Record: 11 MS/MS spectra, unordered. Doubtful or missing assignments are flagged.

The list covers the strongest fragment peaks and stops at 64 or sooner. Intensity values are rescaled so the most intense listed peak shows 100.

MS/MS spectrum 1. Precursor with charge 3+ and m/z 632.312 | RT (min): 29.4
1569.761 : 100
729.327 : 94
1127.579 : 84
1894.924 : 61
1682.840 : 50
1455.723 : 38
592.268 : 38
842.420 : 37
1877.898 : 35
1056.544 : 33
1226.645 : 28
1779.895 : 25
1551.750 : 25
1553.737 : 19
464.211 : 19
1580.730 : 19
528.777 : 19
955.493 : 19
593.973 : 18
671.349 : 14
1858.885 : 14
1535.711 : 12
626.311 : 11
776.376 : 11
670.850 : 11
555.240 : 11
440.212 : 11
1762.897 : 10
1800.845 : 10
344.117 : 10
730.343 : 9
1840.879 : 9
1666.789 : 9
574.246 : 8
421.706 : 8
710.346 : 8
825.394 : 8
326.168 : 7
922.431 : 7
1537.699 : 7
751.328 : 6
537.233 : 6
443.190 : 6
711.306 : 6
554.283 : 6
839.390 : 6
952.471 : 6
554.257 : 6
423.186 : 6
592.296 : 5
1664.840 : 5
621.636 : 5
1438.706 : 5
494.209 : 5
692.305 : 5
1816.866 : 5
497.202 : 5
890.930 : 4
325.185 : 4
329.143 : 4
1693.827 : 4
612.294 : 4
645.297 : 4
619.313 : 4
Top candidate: DPLNDNVATLLHQSSDR, probability 99%
Modifications: none; Theoretical neutral mass: 1893.9181 Da; Intensity explained: 77%; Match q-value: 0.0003; Protein: Myosin-10 (Myh10, Q61879)
Labelled peaks:
1569.761 : 100 [y14]
729.327 : 94 [y6]
1127.579 : 84 [y10]
1894.924 : 61 [precursor]
1682.840 : 50 [y15]
1455.723 : 38 [y13]
592.268 : 38 [y5]
842.420 : 37 [y7]
1877.898 : 35 [?]
1056.544 : 33 [y9]
1226.645 : 28 [y11]
1779.895 : 25 [y16]
1551.750 : 25 [y14-H2O]
1553.737 : 19 [?]
464.211 : 19 [y4]
1580.730 : 19 [?]
528.777 : 19 [y9^2]
955.493 : 19 [y8]
593.973 : 18 [y16^3]
671.349 : 14 [y12^2+i]
1858.885 : 14 [?]
1535.711 : 12 [?]
626.311 : 11 [precursor-H2O^3]
776.376 : 11 [y14-H2O^2]
670.850 : 11 [y12^2]
555.240 : 11 [b5]
440.212 : 11 [b4]
1762.897 : 10 [?]
1800.845 : 10 [?]
344.117 : 10 [int(NDN)]
730.343 : 9 [?]
1840.879 : 9 [?]
1666.789 : 9 [?]
574.246 : 8 [?]
421.706 : 8 [y7^2]
710.346 : 8 [?]
825.394 : 8 [?]
326.168 : 7 [b3]
922.431 : 7 [b9-H2O]
1537.699 : 7 [?]
751.328 : 6 [b7-NH3]
537.233 : 6 [b5-H2O]
443.190 : 6 [int(NDNV)]
711.306 : 6 [?]
554.283 : 6 [?]
839.390 : 6 [b8]
952.471 : 6 [?]
554.257 : 6 [int(PLNDN)]
423.186 : 6 [b4-NH3]
592.296 : 5 [?]
1664.840 : 5 [y15-H2O]
621.636 : 5 [?]
1438.706 : 5 [y13-NH3]
494.209 : 5 [?]
692.305 : 5 [?]
1816.866 : 5 [?]
497.202 : 5 [?]
890.930 : 4 [?]
325.185 : 4 [int(PLN)]
329.143 : 4 [int(DNV)]
1693.827 : 4 [?]
612.294 : 4 [?]
645.297 : 4 [?]
619.313 : 4 [?]

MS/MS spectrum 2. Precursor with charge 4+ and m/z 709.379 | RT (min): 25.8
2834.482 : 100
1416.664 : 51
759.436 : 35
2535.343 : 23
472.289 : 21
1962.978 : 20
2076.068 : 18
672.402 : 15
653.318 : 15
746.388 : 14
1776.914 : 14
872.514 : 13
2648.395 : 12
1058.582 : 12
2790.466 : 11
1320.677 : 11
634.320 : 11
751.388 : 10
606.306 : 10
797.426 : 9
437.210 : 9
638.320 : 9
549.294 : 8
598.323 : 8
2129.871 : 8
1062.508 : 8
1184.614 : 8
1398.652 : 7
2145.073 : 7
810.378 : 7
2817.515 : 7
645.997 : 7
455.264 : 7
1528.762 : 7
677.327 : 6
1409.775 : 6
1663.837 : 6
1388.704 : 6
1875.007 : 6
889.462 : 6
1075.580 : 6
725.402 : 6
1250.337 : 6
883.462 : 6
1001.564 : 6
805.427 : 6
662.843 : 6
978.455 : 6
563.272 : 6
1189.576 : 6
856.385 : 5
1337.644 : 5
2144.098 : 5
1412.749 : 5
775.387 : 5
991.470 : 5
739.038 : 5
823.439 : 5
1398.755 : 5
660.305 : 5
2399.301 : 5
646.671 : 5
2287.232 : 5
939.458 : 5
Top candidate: LEH(cam)LSVSHNHLTTLHGELSSLPSLR, probability 40% / (cam)-LEHLSVSHNHLTTLHGELSSLPSLR, probability 20% / LE(cam)HLSVSHNHLTTLHGELSSLPSLR, probability 15% / other, probability 25%
Too few site-determining ions to place the modification firmly.
Labelled peaks for the leading candidate:
2834.482 : 100 [precursor]
1416.664 : 51 [?]
759.436 : 35 [y7]
2535.343 : 23 [?]
472.289 : 21 [y4]
1962.978 : 20 [b17]
2076.068 : 18 [b18]
672.402 : 15 [y6]
653.318 : 15 [?]
746.388 : 14 [?]
1776.914 : 14 [b15]
872.514 : 13 [y8]
2648.395 : 12 [?]
1058.582 : 12 [y10]
2790.466 : 11 [?]
1320.677 : 11 [?]
634.320 : 11 [?]
751.388 : 10 [?]
606.306 : 10 [b10^2]
797.426 : 9 [?]
437.210 : 9 [b3]
638.320 : 9 [?]
549.294 : 8 [?]
598.323 : 8 [y11^2]
2129.871 : 8 [?]
1062.508 : 8 [?]
1184.614 : 8 [?]
1398.652 : 7 [?]
2145.073 : 7 [b19-H2O]
810.378 : 7 [?]
2817.515 : 7 [?]
645.997 : 7 [?]
455.264 : 7 [y4-NH3]
1528.762 : 7 [?]
677.327 : 6 [?]
1409.775 : 6 [y13]
1663.837 : 6 [?]
1388.704 : 6 [?]
1875.007 : 6 [y17]
889.462 : 6 [?]
1075.580 : 6 [?]
725.402 : 6 [?]
1250.337 : 6 [?]
883.462 : 6 [?]
1001.564 : 6 [y9]
805.427 : 6 [b7-H2O]
662.843 : 6 [b11^2]
978.455 : 6 [?]
563.272 : 6 [?]
1189.576 : 6 [?]
856.385 : 5 [?]
1337.644 : 5 [?]
2144.098 : 5 [?]
1412.749 : 5 [?]
775.387 : 5 [?]
991.470 : 5 [?]
739.038 : 5 [?]
823.439 : 5 [b7]
1398.755 : 5 [?]
660.305 : 5 [?]
2399.301 : 5 [?]
646.671 : 5 [?]
2287.232 : 5 [?]
939.458 : 5 [?]

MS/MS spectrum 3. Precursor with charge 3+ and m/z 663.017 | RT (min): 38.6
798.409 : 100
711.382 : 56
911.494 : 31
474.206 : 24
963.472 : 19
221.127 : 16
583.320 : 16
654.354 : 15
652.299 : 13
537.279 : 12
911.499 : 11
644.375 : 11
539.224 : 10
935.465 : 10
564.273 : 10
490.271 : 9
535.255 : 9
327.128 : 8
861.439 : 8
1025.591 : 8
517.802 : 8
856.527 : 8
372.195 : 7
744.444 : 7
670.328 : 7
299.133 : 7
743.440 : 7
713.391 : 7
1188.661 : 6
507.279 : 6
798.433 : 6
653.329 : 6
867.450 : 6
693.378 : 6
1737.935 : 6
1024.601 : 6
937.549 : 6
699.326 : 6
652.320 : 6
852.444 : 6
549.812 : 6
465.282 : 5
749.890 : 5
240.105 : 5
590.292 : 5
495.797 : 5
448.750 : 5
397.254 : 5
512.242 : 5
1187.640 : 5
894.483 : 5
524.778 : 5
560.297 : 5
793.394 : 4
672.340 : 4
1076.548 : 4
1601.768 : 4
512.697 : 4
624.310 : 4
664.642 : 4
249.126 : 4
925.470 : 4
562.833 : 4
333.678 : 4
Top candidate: TFQIFYYLLSGAGEHLK, probability 75% / other, probability 25%
Labelled peaks:
798.409 : 100 [y8]
711.382 : 56 [y7]
911.494 : 31 [y9]
474.206 : 24 [int(FYY)]
963.472 : 19 [b7]
221.127 : 16 [a2]
583.320 : 16 [y5]
654.354 : 15 [y6]
652.299 : 13 [?]
537.279 : 12 [?]
911.499 : 11 [?]
644.375 : 11 [?]
539.224 : 10 [?]
935.465 : 10 [a7]
564.273 : 10 [?]
490.271 : 9 [b4]
535.255 : 9 [?]
327.128 : 8 [?]
861.439 : 8 [y15-NH3^2]
1025.591 : 8 [?]
517.802 : 8 [?]
856.527 : 8 [?]
372.195 : 7 [?]
744.444 : 7 [?]
670.328 : 7 [?]
299.133 : 7 [?]
743.440 : 7 [?]
713.391 : 7 [?]
1188.661 : 6 [?]
507.279 : 6 [?]
798.433 : 6 [?]
653.329 : 6 [?]
867.450 : 6 [?]
693.378 : 6 [y7-H2O]
1737.935 : 6 [?]
1024.601 : 6 [?]
937.549 : 6 [?]
699.326 : 6 [?]
652.320 : 6 [?]
852.444 : 6 [?]
549.812 : 6 [?]
465.282 : 5 [?]
749.890 : 5 [?]
240.105 : 5 [?]
590.292 : 5 [?]
495.797 : 5 [?]
448.750 : 5 [?]
397.254 : 5 [y3]
512.242 : 5 [?]
1187.640 : 5 [y11]
894.483 : 5 [y9-NH3]
524.778 : 5 [?]
560.297 : 5 [?]
793.394 : 4 [?]
672.340 : 4 [?]
1076.548 : 4 [b8]
1601.768 : 4 [?]
512.697 : 4 [?]
624.310 : 4 [?]
664.642 : 4 [?]
249.126 : 4 [b2]
925.470 : 4 [?]
562.833 : 4 [?]
333.678 : 4 [?]

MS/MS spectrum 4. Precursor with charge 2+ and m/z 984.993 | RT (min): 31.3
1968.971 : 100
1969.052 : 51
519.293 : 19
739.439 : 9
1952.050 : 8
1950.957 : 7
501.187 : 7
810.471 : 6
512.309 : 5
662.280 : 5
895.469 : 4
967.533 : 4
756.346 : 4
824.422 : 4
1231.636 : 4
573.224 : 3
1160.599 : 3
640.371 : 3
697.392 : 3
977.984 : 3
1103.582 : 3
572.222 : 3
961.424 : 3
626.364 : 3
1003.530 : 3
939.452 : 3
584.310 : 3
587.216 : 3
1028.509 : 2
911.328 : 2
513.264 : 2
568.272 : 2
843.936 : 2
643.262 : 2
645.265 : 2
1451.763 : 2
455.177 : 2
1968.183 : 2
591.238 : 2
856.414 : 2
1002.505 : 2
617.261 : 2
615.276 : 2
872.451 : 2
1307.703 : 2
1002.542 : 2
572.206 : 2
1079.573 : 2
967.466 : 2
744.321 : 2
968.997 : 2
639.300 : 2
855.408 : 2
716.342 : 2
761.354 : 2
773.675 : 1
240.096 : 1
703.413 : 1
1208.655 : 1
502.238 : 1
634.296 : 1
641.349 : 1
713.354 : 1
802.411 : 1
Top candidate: EQADFAVEALAK(cam)ATYER, probability 40% / other, probability 60%
Labelled peaks:
1968.971 : 100 [precursor]
1969.052 : 51 [?]
519.293 : 19 [?]
739.439 : 9 [?]
1952.050 : 8 [?]
1950.957 : 7 [?]
501.187 : 7 [?]
810.471 : 6 [?]
512.309 : 5 [?]
662.280 : 5 [b6]
895.469 : 4 [y7]
967.533 : 4 [?]
756.346 : 4 [?]
824.422 : 4 [y6]
1231.636 : 4 [?]
573.224 : 3 [b5-H2O]
1160.599 : 3 [?]
640.371 : 3 [?]
697.392 : 3 [?]
977.984 : 3 [?]
1103.582 : 3 [?]
572.222 : 3 [?]
961.424 : 3 [b9]
626.364 : 3 [?]
1003.530 : 3 [?]
939.452 : 3 [?]
584.310 : 3 [?]
587.216 : 3 [?]
1028.509 : 2 [?]
911.328 : 2 [?]
513.264 : 2 [?]
568.272 : 2 [y4]
843.936 : 2 [?]
643.262 : 2 [?]
645.265 : 2 [?]
1451.763 : 2 [?]
455.177 : 2 [?]
1968.183 : 2 [?]
591.238 : 2 [b5]
856.414 : 2 [?]
1002.505 : 2 [?]
617.261 : 2 [?]
615.276 : 2 [?]
872.451 : 2 [?]
1307.703 : 2 [y11]
1002.542 : 2 [?]
572.206 : 2 [?]
1079.573 : 2 [y9]
967.466 : 2 [?]
744.321 : 2 [b7-NH3]
968.997 : 2 [?]
639.300 : 2 [y5]
855.408 : 2 [?]
716.342 : 2 [?]
761.354 : 2 [b7]
773.675 : 1 [?]
240.096 : 1 [b2-H2O]
703.413 : 1 [?]
1208.655 : 1 [?]
502.238 : 1 [?]
634.296 : 1 [?]
641.349 : 1 [?]
713.354 : 1 [?]
802.411 : 1 [?]

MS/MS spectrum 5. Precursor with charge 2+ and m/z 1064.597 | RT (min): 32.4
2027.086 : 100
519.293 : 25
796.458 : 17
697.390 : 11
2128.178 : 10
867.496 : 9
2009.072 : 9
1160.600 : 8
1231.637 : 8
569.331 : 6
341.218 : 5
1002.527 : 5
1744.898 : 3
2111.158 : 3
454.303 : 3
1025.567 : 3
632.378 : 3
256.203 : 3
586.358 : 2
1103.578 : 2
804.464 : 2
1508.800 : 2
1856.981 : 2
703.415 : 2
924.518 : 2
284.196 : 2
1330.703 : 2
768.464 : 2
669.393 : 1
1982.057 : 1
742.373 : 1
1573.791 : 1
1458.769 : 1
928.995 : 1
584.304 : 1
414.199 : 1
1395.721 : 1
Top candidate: (cam)-QLLQANPILESFGNAKTVK, probability 30% / QLLQANPILESFGNAK(cam)TVK, probability 5% / NNLSRIRIAAC(cam)NLAGIIMK, probability 5% / other, probability 60%
Labelled peaks for the leading candidate:
2027.086 : 100 [?]
519.293 : 25 [?]
796.458 : 17 [?]
697.390 : 11 [?]
2128.178 : 10 [precursor]
867.496 : 9 [?]
2009.072 : 9 [?]
1160.600 : 8 [?]
1231.637 : 8 [?]
569.331 : 6 [?]
341.218 : 5 [?]
1002.527 : 5 [?]
1744.898 : 3 [?]
2111.158 : 3 [?]
454.303 : 3 [?]
1025.567 : 3 [?]
632.378 : 3 [?]
256.203 : 3 [?]
586.358 : 2 [?]
1103.578 : 2 [?]
804.464 : 2 [?]
1508.800 : 2 [?]
1856.981 : 2 [?]
703.415 : 2 [?]
924.518 : 2 [?]
284.196 : 2 [?]
1330.703 : 2 [?]
768.464 : 2 [?]
669.393 : 1 [?]
1982.057 : 1 [b18]
742.373 : 1 [?]
1573.791 : 1 [?]
1458.769 : 1 [?]
928.995 : 1 [?]
584.304 : 1 [?]
414.199 : 1 [?]
1395.721 : 1 [?]

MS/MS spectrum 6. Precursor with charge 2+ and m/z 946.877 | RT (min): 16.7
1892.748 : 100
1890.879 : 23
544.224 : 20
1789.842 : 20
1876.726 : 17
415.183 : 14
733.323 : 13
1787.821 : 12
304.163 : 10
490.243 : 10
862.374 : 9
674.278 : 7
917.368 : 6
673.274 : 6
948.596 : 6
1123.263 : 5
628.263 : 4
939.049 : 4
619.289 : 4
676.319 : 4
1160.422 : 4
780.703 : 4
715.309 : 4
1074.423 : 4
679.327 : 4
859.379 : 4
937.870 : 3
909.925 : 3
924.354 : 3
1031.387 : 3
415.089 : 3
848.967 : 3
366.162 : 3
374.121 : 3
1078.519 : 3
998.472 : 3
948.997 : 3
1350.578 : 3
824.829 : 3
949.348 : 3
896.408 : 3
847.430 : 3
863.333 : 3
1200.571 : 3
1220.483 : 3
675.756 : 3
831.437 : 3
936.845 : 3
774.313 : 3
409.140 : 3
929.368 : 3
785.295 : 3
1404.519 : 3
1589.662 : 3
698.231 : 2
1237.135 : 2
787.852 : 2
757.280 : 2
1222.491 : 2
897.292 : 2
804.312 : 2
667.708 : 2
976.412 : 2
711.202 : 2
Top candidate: (cam)-LDEEEEDNEGGEWER, probability 70% / other, probability 30%
Labelled peaks:
1892.748 : 100 [precursor]
1890.879 : 23 [?]
544.224 : 20 [b4]
1789.842 : 20 [?]
1876.726 : 17 [?]
415.183 : 14 [b3]
733.323 : 13 [y6]
1787.821 : 12 [?]
304.163 : 10 [y2]
490.243 : 10 [y3]
862.374 : 9 [y7]
674.278 : 7 [?]
917.368 : 6 [?]
673.274 : 6 [b5]
948.596 : 6 [?]
1123.263 : 5 [?]
628.263 : 4 [?]
939.049 : 4 [?]
619.289 : 4 [y4]
676.319 : 4 [?]
1160.422 : 4 [b9]
780.703 : 4 [?]
715.309 : 4 [y6-H2O]
1074.423 : 4 [y9-NH3]
679.327 : 4 [?]
859.379 : 4 [?]
937.870 : 3 [precursor-H2O^2]
909.925 : 3 [?]
924.354 : 3 [?]
1031.387 : 3 [b8]
415.089 : 3 [?]
848.967 : 3 [?]
366.162 : 3 [?]
374.121 : 3 [int(DEE)]
1078.519 : 3 [?]
998.472 : 3 [?]
948.997 : 3 [?]
1350.578 : 3 [?]
824.829 : 3 [?]
949.348 : 3 [?]
896.408 : 3 [?]
847.430 : 3 [?]
863.333 : 3 [?]
1200.571 : 3 [?]
1220.483 : 3 [y10]
675.756 : 3 [?]
831.437 : 3 [?]
936.845 : 3 [?]
774.313 : 3 [?]
409.140 : 3 [?]
929.368 : 3 [?]
785.295 : 3 [?]
1404.519 : 3 [?]
1589.662 : 3 [?]
698.231 : 2 [?]
1237.135 : 2 [?]
787.852 : 2 [?]
757.280 : 2 [?]
1222.491 : 2 [?]
897.292 : 2 [?]
804.312 : 2 [y13^2]
667.708 : 2 [?]
976.412 : 2 [y8]
711.202 : 2 [?]

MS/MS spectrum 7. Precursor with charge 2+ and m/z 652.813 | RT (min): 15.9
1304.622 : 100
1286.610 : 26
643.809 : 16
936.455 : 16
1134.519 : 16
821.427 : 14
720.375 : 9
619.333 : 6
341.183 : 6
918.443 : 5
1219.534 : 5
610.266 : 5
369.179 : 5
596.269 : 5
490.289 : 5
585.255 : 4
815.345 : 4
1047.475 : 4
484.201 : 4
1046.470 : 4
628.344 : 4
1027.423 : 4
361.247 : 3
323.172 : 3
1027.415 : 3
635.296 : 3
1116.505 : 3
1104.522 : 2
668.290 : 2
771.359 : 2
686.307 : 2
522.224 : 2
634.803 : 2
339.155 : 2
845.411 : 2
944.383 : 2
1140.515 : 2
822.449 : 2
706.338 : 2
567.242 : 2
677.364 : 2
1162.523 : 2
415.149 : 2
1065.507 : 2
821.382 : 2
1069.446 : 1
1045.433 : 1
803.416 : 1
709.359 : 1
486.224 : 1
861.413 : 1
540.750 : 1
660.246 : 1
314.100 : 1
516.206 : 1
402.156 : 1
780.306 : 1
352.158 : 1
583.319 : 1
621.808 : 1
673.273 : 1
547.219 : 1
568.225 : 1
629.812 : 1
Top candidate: GLS(-h2o)EDTTEETLK, probability 60% / GLSE(-h2o)DTTEETLK, probability 25%
Too few site-determining ions to place the modification firmly.
Protein: Nucleolin (Ncl, P09405)
Labelled peaks for the leading candidate:
1304.622 : 100 [precursor]
1286.610 : 26 [?]
643.809 : 16 [precursor-H2O^2]
936.455 : 16 [y8]
1134.519 : 16 [y10]
821.427 : 14 [y7]
720.375 : 9 [y6]
619.333 : 6 [y5]
341.183 : 6 [a4]
918.443 : 5 [y8-H2O]
1219.534 : 5 [?]
610.266 : 5 [?]
369.179 : 5 [b4]
596.269 : 5 [?]
490.289 : 5 [y4]
585.255 : 4 [b6]
815.345 : 4 [b8]
1047.475 : 4 [y9-H2O]
484.201 : 4 [b5]
1046.470 : 4 [?]
628.344 : 4 [?]
1027.423 : 4 [b10-H2O]
361.247 : 3 [y3]
323.172 : 3 [?]
1027.415 : 3 [?]
635.296 : 3 [?]
1116.505 : 3 [y10-H2O]
1104.522 : 2 [?]
668.290 : 2 [b7-H2O]
771.359 : 2 [?]
686.307 : 2 [b7]
522.224 : 2 [?]
634.803 : 2 [?]
339.155 : 2 [?]
845.411 : 2 [?]
944.383 : 2 [b9]
1140.515 : 2 [b11-H2O]
822.449 : 2 [?]
706.338 : 2 [?]
567.242 : 2 [b6-H2O]
677.364 : 2 [?]
1162.523 : 2 [?]
415.149 : 2 [int(S(-h2o)EDT)]
1065.507 : 2 [y9]
821.382 : 2 [?]
1069.446 : 1 [?]
1045.433 : 1 [b10]
803.416 : 1 [y7-H2O]
709.359 : 1 [?]
486.224 : 1 [?]
861.413 : 1 [?]
540.750 : 1 [?]
660.246 : 1 [?]
314.100 : 1 [int(S(-h2o)ED)]
516.206 : 1 [?]
402.156 : 1 [?]
780.306 : 1 [?]
352.158 : 1 [?]
583.319 : 1 [?]
621.808 : 1 [?]
673.273 : 1 [?]
547.219 : 1 [?]
568.225 : 1 [?]
629.812 : 1 [?]

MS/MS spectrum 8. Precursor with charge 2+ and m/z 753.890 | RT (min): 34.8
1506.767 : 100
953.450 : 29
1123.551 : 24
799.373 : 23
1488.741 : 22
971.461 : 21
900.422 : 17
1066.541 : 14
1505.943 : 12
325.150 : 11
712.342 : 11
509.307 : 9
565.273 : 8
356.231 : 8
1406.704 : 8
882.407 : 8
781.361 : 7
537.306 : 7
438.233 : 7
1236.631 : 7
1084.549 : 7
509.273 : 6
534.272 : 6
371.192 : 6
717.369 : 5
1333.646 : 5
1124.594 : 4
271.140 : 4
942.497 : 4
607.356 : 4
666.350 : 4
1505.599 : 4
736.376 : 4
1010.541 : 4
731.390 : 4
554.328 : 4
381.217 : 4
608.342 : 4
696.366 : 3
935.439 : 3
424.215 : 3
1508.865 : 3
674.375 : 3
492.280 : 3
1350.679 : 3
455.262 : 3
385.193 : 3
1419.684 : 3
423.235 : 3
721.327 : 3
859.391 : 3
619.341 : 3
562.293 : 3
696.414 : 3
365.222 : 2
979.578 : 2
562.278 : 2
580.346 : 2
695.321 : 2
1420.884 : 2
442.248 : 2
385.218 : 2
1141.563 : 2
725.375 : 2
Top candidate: not identified

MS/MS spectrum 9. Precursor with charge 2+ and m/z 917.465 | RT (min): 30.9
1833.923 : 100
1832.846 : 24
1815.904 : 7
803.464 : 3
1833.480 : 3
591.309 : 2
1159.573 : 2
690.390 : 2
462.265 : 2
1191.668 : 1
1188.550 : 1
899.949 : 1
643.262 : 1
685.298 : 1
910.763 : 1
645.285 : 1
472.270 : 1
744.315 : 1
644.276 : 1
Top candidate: SPGSANETSSILVESVTR, probability 90%
Modifications: none; Theoretical neutral mass: 1832.9116 Da; Intensity explained: 72%; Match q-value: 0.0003; Protein: Filamin-B (Flnb, Q80X90)
Labelled peaks:
1833.923 : 100 [precursor]
1832.846 : 24 [?]
1815.904 : 7 [?]
803.464 : 3 [y7]
1833.480 : 3 [?]
591.309 : 2 [y5]
1159.573 : 2 [?]
690.390 : 2 [y6]
462.265 : 2 [y4]
1191.668 : 1 [y11]
1188.550 : 1 [?]
899.949 : 1 [?]
643.262 : 1 [b7]
685.298 : 1 [?]
910.763 : 1 [?]
645.285 : 1 [?]
472.270 : 1 [?]
744.315 : 1 [b8]
644.276 : 1 [?]

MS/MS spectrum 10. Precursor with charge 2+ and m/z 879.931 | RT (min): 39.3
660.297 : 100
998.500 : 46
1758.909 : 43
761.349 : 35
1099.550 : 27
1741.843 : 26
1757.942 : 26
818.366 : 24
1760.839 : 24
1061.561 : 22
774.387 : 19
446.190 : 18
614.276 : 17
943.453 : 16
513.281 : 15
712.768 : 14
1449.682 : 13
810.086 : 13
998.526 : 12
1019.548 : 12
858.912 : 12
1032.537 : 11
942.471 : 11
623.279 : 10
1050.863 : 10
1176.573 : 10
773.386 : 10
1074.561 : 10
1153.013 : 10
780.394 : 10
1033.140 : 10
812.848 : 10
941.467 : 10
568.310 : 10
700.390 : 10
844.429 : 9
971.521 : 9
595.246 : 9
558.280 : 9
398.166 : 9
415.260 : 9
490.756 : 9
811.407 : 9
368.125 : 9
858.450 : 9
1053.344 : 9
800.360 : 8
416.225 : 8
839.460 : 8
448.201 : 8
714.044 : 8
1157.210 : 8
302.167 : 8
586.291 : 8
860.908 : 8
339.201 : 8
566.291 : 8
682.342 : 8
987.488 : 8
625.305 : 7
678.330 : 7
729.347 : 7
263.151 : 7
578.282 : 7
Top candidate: TQDTPAFGPALPEGGGPF, probability 90%
Modifications: none; Theoretical neutral mass: 1757.8261 Da; Intensity explained: 36%; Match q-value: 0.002; Protein: Signal-induced proliferation-associated protein 1 (Sipa1, P46062)
Labelled peaks:
660.297 : 100 [y7]
998.500 : 46 [y11]
1758.909 : 43 [?]
761.349 : 35 [b7]
1099.550 : 27 [b11]
1741.843 : 26 [?]
1757.942 : 26 [?]
818.366 : 24 [b8]
1760.839 : 24 [?]
1061.561 : 22 [?]
774.387 : 19 [?]
446.190 : 18 [b4]
614.276 : 17 [b6]
943.453 : 16 [?]
513.281 : 15 [?]
712.768 : 14 [?]
1449.682 : 13 [?]
810.086 : 13 [?]
998.526 : 12 [?]
1019.548 : 12 [?]
858.912 : 12 [?]
1032.537 : 11 [?]
942.471 : 11 [y10+i]
623.279 : 10 [?]
1050.863 : 10 [?]
1176.573 : 10 [?]
773.386 : 10 [y8]
1074.561 : 10 [?]
1153.013 : 10 [?]
780.394 : 10 [?]
1033.140 : 10 [?]
812.848 : 10 [?]
941.467 : 10 [y10]
568.310 : 10 [?]
700.390 : 10 [?]
844.429 : 9 [y9]
971.521 : 9 [?]
595.246 : 9 [?]
558.280 : 9 [?]
398.166 : 9 [int(PEGGG)]
415.260 : 9 [?]
490.756 : 9 [?]
811.407 : 9 [?]
368.125 : 9 [?]
858.450 : 9 [?]
1053.344 : 9 [?]
800.360 : 8 [b8-H2O]
416.225 : 8 [?]
839.460 : 8 [?]
448.201 : 8 [?]
714.044 : 8 [?]
1157.210 : 8 [?]
302.167 : 8 [?]
586.291 : 8 [?]
860.908 : 8 [?]
339.201 : 8 [int(GPAL)]
566.291 : 8 [?]
682.342 : 8 [?]
987.488 : 8 [?]
625.305 : 7 [?]
678.330 : 7 [?]
729.347 : 7 [?]
263.151 : 7 [?]
578.282 : 7 [?]

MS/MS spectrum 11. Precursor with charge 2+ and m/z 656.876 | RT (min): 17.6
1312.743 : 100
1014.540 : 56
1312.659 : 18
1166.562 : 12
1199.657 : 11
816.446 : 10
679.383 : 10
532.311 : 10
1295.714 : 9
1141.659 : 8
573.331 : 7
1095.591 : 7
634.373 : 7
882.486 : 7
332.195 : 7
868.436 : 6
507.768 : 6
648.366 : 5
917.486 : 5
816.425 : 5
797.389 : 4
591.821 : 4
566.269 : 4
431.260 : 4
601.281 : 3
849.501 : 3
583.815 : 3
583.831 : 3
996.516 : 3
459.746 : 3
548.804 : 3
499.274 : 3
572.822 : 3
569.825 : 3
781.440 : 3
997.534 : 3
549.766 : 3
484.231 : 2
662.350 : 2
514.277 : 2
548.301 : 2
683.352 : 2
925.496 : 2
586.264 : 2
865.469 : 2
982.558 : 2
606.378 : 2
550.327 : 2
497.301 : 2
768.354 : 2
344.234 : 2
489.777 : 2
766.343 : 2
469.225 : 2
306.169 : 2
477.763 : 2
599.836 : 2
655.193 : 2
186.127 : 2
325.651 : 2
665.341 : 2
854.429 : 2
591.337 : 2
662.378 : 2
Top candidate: LGKPTHFTVNAK, probability 99%
Modifications: none; Theoretical neutral mass: 1311.7299 Da; Intensity explained: 66%; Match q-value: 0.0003; Protein: Filamin-A (Flna, Q8BTM8)
Labelled peaks:
1312.743 : 100 [precursor]
1014.540 : 56 [y9]
1312.659 : 18 [?]
1166.562 : 12 [?]
1199.657 : 11 [y11]
816.446 : 10 [y7]
679.383 : 10 [y6]
532.311 : 10 [y5]
1295.714 : 9 [?]
1141.659 : 8 [?]
573.331 : 7 [?]
1095.591 : 7 [b10]
634.373 : 7 [b6]
882.486 : 7 [b8]
332.195 : 7 [y3]
868.436 : 6 [?]
507.768 : 6 [y9^2]
648.366 : 5 [precursor-NH3^2]
917.486 : 5 [y8]
816.425 : 5 [?]
797.389 : 4 [?]
591.821 : 4 [y11-NH3^2]
566.269 : 4 [?]
431.260 : 4 [y4]
601.281 : 3 [?]
849.501 : 3 [?]
583.815 : 3 [b11^2]
583.831 : 3 [?]
996.516 : 3 [y9-H2O]
459.746 : 3 [?]
548.804 : 3 [b10^2+i]
499.274 : 3 [?]
572.822 : 3 [?]
569.825 : 3 [?]
781.440 : 3 [b7]
997.534 : 3 [?]
549.766 : 3 [?]
484.231 : 2 [?]
662.350 : 2 [y6-NH3]
514.277 : 2 [?]
548.301 : 2 [b10^2]
683.352 : 2 [int(PTHFTV)]
925.496 : 2 [?]
586.264 : 2 [?]
865.469 : 2 [b8-NH3]
982.558 : 2 [?]
606.378 : 2 [a6]
550.327 : 2 [?]
497.301 : 2 [b5]
768.354 : 2 [?]
344.234 : 2 [?]
489.777 : 2 [?]
766.343 : 2 [?]
469.225 : 2 [?]
306.169 : 2 [?]
477.763 : 2 [?]
599.836 : 2 [?]
655.193 : 2 [?]
186.127 : 2 [?]
325.651 : 2 [?]
665.341 : 2 [?]
854.429 : 2 [?]
591.337 : 2 [y11-H2O^2]
662.378 : 2 [?]

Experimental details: The sample was taken from Mus musculus. Sample conditions: material: bone marrow myeloma cells; treatment: immunoprecipitation with anti-YBX1 antibody; extract: YBX1 immunoprecipitate, in-gel trypsin digest. enzyme=trypsin. Acquired on Q Exactive HF with CID.